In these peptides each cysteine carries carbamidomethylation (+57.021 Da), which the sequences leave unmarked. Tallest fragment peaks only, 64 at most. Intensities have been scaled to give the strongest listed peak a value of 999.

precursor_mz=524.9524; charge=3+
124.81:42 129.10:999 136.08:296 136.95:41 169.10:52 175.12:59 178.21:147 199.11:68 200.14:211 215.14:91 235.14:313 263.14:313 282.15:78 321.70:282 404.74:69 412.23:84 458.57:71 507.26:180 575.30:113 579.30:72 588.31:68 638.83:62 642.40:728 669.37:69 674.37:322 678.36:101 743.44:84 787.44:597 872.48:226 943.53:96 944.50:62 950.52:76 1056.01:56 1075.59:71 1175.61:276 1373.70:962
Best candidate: AKPTTMAETPELKR 0.99
Modifications: none; Calculated monoisotopic mass: 1571.8341 Da; Error: +0.8 ppm; Explained intensity: 44%; Bond coverage: 8 of 13; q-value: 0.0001; Organism: Trichoplusia ni
Fragment assignments: 175.12: y1 | 199.11: int PT | 200.14: b2 | 321.70: y5(2+) | 579.30: y10-H2O(2+) | 588.31: y10(2+) | 638.83: y11(2+) | 642.40: y5 | 678.36: y12-H2O(2+) | 743.44: y6 | 872.48: y7 | 943.53: y8 | 1175.61: y10 | 1373.70: y12

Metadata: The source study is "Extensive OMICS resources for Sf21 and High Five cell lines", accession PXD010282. Organisms in this study: Spodoptera frugiperda and Trichoplusia ni. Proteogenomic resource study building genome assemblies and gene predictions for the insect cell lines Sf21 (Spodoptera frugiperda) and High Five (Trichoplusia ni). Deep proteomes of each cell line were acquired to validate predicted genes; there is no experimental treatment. Experimental condition: strain: High Five; material: cells; extract: tryptic peptides, high pH reversed-phase prefractionated; method: MaxQuant Andromeda peak list, HCD FTMS. Proteins were subjected to digestion with trypsin. Processing: isotope clusters collapsed and converted to charge 1; other peaks left as measured.